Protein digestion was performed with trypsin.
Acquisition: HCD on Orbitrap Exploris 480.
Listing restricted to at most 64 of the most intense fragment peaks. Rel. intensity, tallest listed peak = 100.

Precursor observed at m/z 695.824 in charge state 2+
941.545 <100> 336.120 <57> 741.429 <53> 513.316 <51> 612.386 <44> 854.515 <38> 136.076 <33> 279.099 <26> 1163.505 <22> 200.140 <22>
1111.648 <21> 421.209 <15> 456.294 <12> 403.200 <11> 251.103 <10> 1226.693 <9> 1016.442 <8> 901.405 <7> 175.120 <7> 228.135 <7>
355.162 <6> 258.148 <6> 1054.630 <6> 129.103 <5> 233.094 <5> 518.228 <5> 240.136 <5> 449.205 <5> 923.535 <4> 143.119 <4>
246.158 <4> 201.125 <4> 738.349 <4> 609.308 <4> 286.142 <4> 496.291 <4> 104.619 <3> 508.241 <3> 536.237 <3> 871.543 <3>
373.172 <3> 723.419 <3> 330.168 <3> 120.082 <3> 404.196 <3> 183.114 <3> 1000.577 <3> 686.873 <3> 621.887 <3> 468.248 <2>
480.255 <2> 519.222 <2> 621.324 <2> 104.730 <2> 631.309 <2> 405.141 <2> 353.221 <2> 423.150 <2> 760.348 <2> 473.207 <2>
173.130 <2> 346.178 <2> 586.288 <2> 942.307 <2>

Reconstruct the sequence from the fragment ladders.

From precursor m/z 695.824 and charge 2+, the neutral mass comes to 1389.633 Da.

The y-ion series, read from the C-terminus, with a start of 19.018 (water plus a proton):
y1 175.120: +156.102 = R
y2 246.158: +71.038 = A
y4 480.255: +234.097 = a gap that fits A + Y, or F + S, or H + P (order open)
y5 609.308: +129.053 = E
y6 738.349: +129.041 = E
y7 901.405: +163.056 = Y
y8 1016.442: +115.037 = D
y9 1163.505: +147.063 = F
Spacing between the final y ion and MH+: 227.14 = a gap that fits A + R, or L/I + N, or Q + V (order open)

These singly charged ions give only part of the sequence: <gap 227.14>FDYEE<gap 234.097>AR.

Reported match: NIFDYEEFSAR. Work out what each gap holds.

Gap 227.14 -> NI (227.127)
Gap 234.097 -> FS (234.100)
Calculated mass 1389.620 Da; observed 1389.633 Da.

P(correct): 99%
What each peak is: 120.082 imm. F | 136.076 imm. Y | 175.120 y1 | 200.140 a2 | 228.135 b2 | 246.158 y2 | 473.207 b4-NH3 | 480.255 y4 | 609.308 y5 | 738.349 y6 | 901.405 y7 | 1016.442 y8 | 1163.505 y9
Further peaks fit a co-eluting peptide: YDGLSLEVGPLAR (2+, m/z 695.37): 279.099 b2 | 336.120 b3 | 449.205 b4 | 456.294 y4 | 513.316 y5 | 536.237 b5 | 612.386 y6 | 741.429 y7 | 854.515 y8 | 941.545 y9 | 1054.630 y10 | 1111.648 y11